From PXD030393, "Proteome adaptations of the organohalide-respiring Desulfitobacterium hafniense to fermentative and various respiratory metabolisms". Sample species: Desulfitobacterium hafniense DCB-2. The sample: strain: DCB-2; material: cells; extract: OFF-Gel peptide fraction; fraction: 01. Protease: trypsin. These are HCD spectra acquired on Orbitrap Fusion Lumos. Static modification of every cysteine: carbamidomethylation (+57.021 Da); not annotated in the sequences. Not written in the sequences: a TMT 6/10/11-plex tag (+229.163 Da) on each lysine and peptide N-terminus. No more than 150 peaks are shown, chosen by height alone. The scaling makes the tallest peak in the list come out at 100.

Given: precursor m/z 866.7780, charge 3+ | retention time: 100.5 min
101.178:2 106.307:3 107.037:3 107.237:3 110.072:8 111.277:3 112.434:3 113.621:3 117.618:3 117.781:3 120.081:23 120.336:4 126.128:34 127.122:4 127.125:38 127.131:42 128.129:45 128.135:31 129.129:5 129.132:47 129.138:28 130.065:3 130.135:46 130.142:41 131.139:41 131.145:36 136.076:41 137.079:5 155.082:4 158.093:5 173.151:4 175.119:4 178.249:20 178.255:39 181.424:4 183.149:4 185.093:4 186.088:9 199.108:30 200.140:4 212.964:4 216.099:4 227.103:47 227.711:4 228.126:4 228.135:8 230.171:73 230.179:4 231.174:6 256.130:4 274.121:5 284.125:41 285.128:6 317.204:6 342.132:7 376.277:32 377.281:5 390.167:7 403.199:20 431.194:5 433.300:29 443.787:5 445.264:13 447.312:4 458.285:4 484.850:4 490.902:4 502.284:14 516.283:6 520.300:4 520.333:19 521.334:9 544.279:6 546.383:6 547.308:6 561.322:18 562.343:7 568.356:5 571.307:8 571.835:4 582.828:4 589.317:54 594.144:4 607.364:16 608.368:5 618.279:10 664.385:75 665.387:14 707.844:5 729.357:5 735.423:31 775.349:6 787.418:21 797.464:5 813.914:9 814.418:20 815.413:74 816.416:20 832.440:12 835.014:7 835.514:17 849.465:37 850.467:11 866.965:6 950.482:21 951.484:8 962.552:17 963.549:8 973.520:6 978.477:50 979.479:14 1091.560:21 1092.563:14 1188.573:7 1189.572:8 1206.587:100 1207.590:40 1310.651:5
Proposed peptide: SQGSPEYLDPEGFLNAGSSGK
Assignment confidence: very strong
Bonds covered: 16 of 20; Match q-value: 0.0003; From protein: Cell divisionFtsK/SpoIIIE (Dhaf_2954, B8FYQ4); Residues: 778-798; Protein's organism: Desulfitobacterium hafniense; Measured neutral mass: 2597.312 Da; Residues whose order the peaks leave open: P5-E6, P10-F13
Assignments: {"120.081": "imm F", "126.128": "reporter ion", "127.122": "reporter ion", "127.125": "reporter ion", "127.131": "reporter ion", "128.129": "reporter ion", "128.135": "reporter ion", "129.129": "reporter ion", "129.132": "reporter ion", "129.138": "reporter ion", "130.135": "reporter ion", "130.142": "reporter ion", "131.139": "reporter ion", "131.145": "reporter ion", "136.076": "imm Y", "137.079": "imm Y isotope", "158.093": "internal QG-CO", "185.093": "internal SP", "186.088": "internal QG", "199.108": "internal PE-CO", "200.140": "internal LN-CO", "216.099": "internal AGS", "227.103": "internal PE", "228.135": "internal LN", "230.171": "cleaved tag", "231.174": "cleaved tag isotope", "284.125": "internal PEG", "285.128": "internal PEG isotope", "317.204": "b1", "342.132": "internal DPE", "376.277": "y1", "377.281": "y1 isotope", "390.167": "internal PEY", "431.194": "internal PEGF", "433.300": "y2", "445.264": "b2", "502.284": "b3", "520.333": "y3", "521.334": "y3 isotope", "544.279": "internal PEGFL", "561.322": "a4", "571.307": "b4-H2O", "589.317": "b4", "607.364": "y4", "608.368": "y4 isotope", "618.279": "internal PEYLD", "664.385": "y5", "665.387": "y5 isotope", "735.423": "y6", "787.418": "a6", "815.413": "b6", "816.416": "b6 isotope", "832.440": "y7-NH3", "849.465": "y7", "850.467": "y7 isotope", "950.482": "a7", "951.484": "a7 isotope", "962.552": "y8", "963.549": "y8 isotope", "978.477": "b7", "979.479": "b7 isotope", "1091.560": "b8", "1092.563": "b8 isotope", "1188.573": "b9-H2O", "1189.572": "b9-NH3", "1206.587": "b9", "1207.590": "b9 isotope"}